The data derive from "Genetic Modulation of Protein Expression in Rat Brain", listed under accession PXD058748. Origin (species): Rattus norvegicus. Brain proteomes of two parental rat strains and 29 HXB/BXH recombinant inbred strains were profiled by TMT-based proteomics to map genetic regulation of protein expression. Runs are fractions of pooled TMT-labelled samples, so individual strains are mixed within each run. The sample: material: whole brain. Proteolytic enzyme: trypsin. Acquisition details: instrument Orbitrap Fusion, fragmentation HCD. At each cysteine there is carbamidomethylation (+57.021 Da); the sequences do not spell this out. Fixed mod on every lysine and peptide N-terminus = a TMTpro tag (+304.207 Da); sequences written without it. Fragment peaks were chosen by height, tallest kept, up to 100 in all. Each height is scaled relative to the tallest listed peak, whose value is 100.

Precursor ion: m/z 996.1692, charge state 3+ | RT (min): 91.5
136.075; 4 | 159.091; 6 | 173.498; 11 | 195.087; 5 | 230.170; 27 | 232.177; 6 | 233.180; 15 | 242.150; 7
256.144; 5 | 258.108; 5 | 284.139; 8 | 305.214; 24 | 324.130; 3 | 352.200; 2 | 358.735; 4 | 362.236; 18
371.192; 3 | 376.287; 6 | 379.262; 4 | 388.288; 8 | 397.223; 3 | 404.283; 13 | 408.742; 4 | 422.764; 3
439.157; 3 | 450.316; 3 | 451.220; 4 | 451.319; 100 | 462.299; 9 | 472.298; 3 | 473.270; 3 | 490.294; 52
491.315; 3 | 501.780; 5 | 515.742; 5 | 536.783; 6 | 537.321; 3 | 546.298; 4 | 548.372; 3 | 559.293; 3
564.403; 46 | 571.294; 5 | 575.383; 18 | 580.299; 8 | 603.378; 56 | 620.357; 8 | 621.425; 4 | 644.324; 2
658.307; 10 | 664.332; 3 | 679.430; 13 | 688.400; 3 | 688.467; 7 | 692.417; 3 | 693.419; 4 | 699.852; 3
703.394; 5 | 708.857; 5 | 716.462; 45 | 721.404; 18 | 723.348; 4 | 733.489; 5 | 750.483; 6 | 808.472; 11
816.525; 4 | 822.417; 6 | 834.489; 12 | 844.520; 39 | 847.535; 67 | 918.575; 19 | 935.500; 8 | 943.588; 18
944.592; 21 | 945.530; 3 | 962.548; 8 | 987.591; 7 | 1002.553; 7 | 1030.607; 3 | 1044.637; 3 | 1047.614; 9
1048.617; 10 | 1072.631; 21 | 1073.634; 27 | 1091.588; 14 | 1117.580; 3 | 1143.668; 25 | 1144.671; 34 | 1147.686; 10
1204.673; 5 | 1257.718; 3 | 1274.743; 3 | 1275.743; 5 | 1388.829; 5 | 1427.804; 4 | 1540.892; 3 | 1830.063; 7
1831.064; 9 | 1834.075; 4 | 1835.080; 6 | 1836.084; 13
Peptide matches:
1. VSETLQEIYNSDWDGHEDLK - 99%
Calculated monoisotopic mass: 2985.4853 Da | Error: +0.2 ppm | Share of listed intensity explained: 29% | Backbone bonds with an ion: 15 of 19
Interpreted peaks: 451.319: y(1) +K | 564.403: y(2) +L | 679.430: y(3) +D | 808.472: y(4) +E | 945.530: y(5) +H | 473.270: y(5)^2+ | 1002.553: y(6) +G | 501.780: y(6)^2+ | 1117.580: y(7) +D | 559.293: y(7)^2+ | 404.283: b(1) +V | 491.315: b(2) +S | 620.357: b(3) +E | 721.404: b(4) +T | 834.489: b(5) +L | 962.548: b(6) +Q | 1091.588: b(7) +E | 1204.673: b(8) +I | 703.394: b(4)-18 | 376.287: a(1) | 324.130: internal-GHE | 371.192: internal-LQE | 439.157: internal-DGHE | 136.075: immonium Y | 159.091: immonium W | 305.214: tag ion
Further peaks fit a co-eluting peptide: GQIIQVEAPWIK, charge 2, m/z 995.60; its peaks: 490.294: b(2) | 603.378: b(3) | 716.462: b(4) | 750.483: y(3) | 844.520: b(5) | 847.535: y(4) | 918.575: y(5) | 943.588: b(6) | 1047.614: y(6) | 1072.631: b(7) | 1143.668: b(8) | 1274.743: y(8)